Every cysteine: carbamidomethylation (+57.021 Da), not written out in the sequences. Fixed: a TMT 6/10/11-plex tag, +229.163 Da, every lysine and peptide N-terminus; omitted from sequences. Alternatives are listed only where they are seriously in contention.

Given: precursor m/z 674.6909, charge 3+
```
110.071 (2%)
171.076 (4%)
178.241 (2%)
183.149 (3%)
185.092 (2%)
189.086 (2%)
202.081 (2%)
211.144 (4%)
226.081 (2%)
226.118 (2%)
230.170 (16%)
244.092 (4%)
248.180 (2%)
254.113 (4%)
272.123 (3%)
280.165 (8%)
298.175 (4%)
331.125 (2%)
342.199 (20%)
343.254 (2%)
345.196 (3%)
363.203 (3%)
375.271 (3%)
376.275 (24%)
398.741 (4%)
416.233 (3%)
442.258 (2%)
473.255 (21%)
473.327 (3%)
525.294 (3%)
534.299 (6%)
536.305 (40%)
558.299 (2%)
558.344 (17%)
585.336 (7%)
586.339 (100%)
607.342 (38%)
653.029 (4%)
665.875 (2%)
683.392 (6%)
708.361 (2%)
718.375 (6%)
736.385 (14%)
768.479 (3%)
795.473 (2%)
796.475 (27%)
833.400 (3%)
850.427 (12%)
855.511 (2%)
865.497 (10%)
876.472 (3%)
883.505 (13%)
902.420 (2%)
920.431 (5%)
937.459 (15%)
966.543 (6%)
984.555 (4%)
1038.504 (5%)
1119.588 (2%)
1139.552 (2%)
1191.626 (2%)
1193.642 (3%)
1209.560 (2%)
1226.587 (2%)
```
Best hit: DAGLPLSTTSNEACK
Chance of being right: 0.99
PTMs: only the fixed ones
Formula: C79[13C]8H146N20[15N]2O30S
Error: +0.2 ppm
Share of listed intensity explained: 83%
Backbone bonds with an ion: 14 of 14
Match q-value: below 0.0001
Protein's organism: Felis catus
Precursor neutral mass: 2021.051 Da
Order not fixed by the main ion series: none
Matched peaks: 376.28 is y1, 536.31 is y2, 607.34 is y3, 736.39 is y4, 850.43 is y5, 937.46 is y6, 1038.50 is y7, 1139.55 is y8, 1226.59 is y9, 345.20 is b1, 416.23 is b2, 473.26 is b3, 586.34 is b4, 683.39 is b5, 796.48 is b6, 883.51 is b7, 984.56 is b8, 718.38 is y4-H2O, 833.40 is y5-NH3, 920.43 is y6-NH3, 1209.56 is y9-NH3, 865.50 is b7-H2O, 966.54 is b8-H2O, 558.34 is a4, 768.48 is a6, 855.51 is a7, 171.08 is internal ST-H2O, 183.15 is internal LP-CO, 189.09 is internal ST, 202.08 is internal SN, 211.14 is internal LP, 226.08 is internal NE-H2O, 244.09 is internal NE, 280.17 is internal PLS-H2O, 298.18 is internal PLS, 331.13 is internal SNE, 230.17 is whole tag

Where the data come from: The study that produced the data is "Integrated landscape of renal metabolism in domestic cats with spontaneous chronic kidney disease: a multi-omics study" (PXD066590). The origin of the sample is Felis catus. Conditions of this sample: material: kidney cortex. The proteins had been digested by trypsin. Recorded on Orbitrap Fusion Lumos.